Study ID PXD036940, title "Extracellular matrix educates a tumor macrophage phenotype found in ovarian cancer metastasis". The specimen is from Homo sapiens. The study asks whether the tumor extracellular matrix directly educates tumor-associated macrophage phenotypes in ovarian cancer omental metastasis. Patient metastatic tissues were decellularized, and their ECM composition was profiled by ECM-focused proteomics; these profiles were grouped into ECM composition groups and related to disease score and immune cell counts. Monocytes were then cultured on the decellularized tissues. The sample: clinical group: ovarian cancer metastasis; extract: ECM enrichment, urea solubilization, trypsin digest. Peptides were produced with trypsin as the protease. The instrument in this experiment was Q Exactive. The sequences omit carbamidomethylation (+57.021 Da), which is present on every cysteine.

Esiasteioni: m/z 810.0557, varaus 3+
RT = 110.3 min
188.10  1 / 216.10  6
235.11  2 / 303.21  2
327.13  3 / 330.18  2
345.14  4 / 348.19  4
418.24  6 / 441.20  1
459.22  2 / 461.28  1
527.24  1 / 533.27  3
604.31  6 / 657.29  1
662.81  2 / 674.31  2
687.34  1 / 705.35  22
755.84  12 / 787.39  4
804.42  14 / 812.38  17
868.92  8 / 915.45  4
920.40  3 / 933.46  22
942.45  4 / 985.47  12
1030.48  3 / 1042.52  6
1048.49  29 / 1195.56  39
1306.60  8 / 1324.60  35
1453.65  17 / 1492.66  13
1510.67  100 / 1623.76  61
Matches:
1. NTEISFILGQ[Deamidated]EFDEVTADDRK (prob. 0.99)
PTMs: deamidation on Q10 | Elemental formula: C105H162N26O40 | Monoisotopic mass: 2427.1442 Da | Intensity explained: 96% | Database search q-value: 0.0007 | Protein's organism: Homo sapiens | Measured neutral mass: 2427.145 Da
Annotated peaks:
  188.10 a2
  216.10 b2
  235.11 int. SF
  303.21 y2
  327.13 b3-H2O
  330.18 int. ISF-H2O
  345.14 b3
  348.19 int. ISF
  418.24 y3
  461.28 int. ISFI
  527.24 b5-H2O
  533.27 y4
  604.31 y5
  662.81 y11++
  674.31 b6-H2O
  687.34 y6-H2O
  705.35 y6
  755.84 y13++
  787.39 b7-H2O
  804.42 y7
  812.38 y14++
  868.92 y15++
  915.45 y8-H2O
  933.46 y8
  942.45 y16++
  1030.48 y9-H2O
  1042.52 y18++
  1048.49 y9
  1195.56 y10
  1306.60 y11-H2O
  1324.60 y11
  1453.65 y12
  1492.66 y13-H2O
  1510.67 y13
  1623.76 y14